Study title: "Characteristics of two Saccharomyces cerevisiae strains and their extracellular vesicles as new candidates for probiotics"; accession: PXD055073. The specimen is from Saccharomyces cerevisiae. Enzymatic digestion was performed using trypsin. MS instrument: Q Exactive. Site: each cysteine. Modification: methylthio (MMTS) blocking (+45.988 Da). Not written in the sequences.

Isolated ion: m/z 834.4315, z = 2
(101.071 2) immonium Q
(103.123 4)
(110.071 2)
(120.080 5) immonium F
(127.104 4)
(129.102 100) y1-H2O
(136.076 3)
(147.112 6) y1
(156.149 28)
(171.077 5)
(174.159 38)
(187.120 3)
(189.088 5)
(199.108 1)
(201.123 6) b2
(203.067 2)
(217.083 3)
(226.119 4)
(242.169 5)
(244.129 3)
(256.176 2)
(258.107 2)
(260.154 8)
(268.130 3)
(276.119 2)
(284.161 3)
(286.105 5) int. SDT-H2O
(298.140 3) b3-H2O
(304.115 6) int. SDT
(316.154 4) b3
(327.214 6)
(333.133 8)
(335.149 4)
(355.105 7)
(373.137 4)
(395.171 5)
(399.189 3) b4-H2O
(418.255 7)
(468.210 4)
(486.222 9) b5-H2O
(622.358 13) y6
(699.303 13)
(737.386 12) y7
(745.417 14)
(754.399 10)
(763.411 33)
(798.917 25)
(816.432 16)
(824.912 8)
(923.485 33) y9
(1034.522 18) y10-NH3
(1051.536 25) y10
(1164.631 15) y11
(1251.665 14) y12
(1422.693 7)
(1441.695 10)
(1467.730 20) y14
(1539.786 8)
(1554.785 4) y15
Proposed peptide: ISDTSLQSVDGFSALK
P(correct): 99%
Modifications: none | Formula: C72H118N18O27 | Precursor error: +4.2 ppm | Backbone bonds with an ion: 10 of 15 | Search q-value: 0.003 | Protein match: Cell wall mannoprotein PST1 (PST1, Q12355) | Specificity: one end was not made by the enzyme | Stretches of unproven order: S8-V9, G11-L15